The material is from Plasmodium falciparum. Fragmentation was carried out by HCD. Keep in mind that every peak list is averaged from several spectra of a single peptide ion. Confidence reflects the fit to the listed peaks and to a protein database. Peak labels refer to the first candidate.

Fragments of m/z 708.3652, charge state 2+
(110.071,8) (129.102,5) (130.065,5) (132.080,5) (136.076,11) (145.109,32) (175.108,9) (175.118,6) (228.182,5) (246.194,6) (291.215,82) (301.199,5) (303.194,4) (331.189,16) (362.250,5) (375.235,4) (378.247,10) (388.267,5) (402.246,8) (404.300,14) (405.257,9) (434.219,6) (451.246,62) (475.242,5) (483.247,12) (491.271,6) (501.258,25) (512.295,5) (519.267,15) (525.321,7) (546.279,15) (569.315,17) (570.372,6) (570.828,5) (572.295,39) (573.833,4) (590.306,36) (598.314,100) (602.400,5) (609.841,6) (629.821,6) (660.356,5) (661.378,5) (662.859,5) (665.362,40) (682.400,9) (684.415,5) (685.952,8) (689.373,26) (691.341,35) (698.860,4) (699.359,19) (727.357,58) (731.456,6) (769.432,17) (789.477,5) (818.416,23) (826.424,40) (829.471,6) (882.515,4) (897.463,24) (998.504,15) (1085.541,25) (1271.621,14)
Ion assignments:
598.314,y3
291.215,y1
451.246,y2
727.357,y4
826.424,y5
572.295,b4-H2O
590.306,b4
145.109,intact tag
689.373,b5
501.258,b3-H2O
1085.541,y8
897.463,y6
818.416,b6
699.359,parent-H2O 2+
331.189,b1
519.267,b3
998.504,y7
434.219,y2-NH3
491.271,a3
661.378,a5
303.194,a1
Matches:
- (itraq4)-WSTAVEFC(cam)K(itraq4) 0.99
Modified residues: an iTRAQ 4-plex tag on the N-terminus, carbamidomethylation on C8 and an iTRAQ 4-plex tag on K9
Molecular formula: C59[13C]6H98N14[15N]2O17S
Explained intensity: 64%
Backbone bonds with an ion: 8 of 8